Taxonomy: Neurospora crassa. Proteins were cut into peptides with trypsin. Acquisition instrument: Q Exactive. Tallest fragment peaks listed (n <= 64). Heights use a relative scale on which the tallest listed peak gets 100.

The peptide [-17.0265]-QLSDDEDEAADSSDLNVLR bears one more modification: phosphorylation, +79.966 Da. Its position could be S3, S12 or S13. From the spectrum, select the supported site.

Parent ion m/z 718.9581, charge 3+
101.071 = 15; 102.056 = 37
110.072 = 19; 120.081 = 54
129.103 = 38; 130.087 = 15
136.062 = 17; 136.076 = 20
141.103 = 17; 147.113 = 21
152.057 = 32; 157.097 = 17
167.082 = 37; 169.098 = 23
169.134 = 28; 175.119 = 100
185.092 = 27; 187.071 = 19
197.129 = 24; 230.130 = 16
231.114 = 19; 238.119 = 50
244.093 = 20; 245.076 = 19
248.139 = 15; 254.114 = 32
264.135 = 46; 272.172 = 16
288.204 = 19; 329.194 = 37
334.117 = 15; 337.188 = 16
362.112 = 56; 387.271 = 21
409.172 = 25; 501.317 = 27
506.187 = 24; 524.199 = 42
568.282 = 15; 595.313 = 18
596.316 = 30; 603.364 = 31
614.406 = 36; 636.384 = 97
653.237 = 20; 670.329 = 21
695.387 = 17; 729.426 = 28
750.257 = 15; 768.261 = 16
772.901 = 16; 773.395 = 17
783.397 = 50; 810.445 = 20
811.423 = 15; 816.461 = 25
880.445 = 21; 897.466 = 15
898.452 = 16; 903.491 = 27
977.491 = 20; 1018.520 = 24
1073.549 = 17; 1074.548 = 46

y(8) at 903.491 and y(9) at 1018.520: consistent with S3, not with S12. There is a fit between y(7) at 816.461, y(8) at 903.491 and y(9) at 1018.520 and S3, and none between y(7) at 816.461, y(8) at 903.491 and y(9) at 1018.520 and S13. The site is S3: [-17.0265]-QLS[+79.9663]DDEDEAADSSDLNVLR.

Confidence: 90%
Interpreted peaks:
175.119,y(1)
288.204,y(2)
387.271,y(3)
501.317,y(4)
614.406,y(5)
729.426,y(6)
816.461,y(7)
903.491,y(8)
1018.520,y(9)
409.172,b(4)-H3PO4
524.199,b(5)-H3PO4
653.237,b(6)-H3PO4
197.129,a(2)
101.071,imm. Q
102.056,imm. E